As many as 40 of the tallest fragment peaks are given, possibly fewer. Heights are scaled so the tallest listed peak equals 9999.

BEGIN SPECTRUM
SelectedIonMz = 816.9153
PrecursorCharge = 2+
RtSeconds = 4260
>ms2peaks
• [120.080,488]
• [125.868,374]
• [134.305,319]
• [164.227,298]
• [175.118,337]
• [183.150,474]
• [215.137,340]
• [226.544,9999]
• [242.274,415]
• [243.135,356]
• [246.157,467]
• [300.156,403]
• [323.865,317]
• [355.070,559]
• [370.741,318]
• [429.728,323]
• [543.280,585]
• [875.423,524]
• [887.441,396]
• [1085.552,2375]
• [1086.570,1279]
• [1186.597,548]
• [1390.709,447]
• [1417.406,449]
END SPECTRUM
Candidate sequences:
- LEGFTPIELNASDAR - very high, 99%
Modified residues: none
Calculated mass: 1631.8155 Da
Error: +0.3 ppm
Intensity explained: 32%
Bond coverage: 8 of 14
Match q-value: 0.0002
Precursor neutral mass: 1631.816 Da
Stretches of unproven order: L1-E2, P6-I7, L9-D13
Ions assigned: 120.08 [Imm-F], 175.12 [y1], 215.14 [a2], 243.14 [b2], 246.16 [y2], 300.16 [b3], 543.28 [y10++], 875.42 [y8], 887.44 [b8], 1085.55 [y10], 1186.60 [y11], 1390.71 [y13]

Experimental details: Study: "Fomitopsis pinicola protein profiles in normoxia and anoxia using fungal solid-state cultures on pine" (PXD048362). organism=Fomitopsis pinicola. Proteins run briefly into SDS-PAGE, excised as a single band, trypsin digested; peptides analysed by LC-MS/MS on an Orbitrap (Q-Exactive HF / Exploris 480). Protease for the digest: trypsin. Recorded on Orbitrap Exploris 480.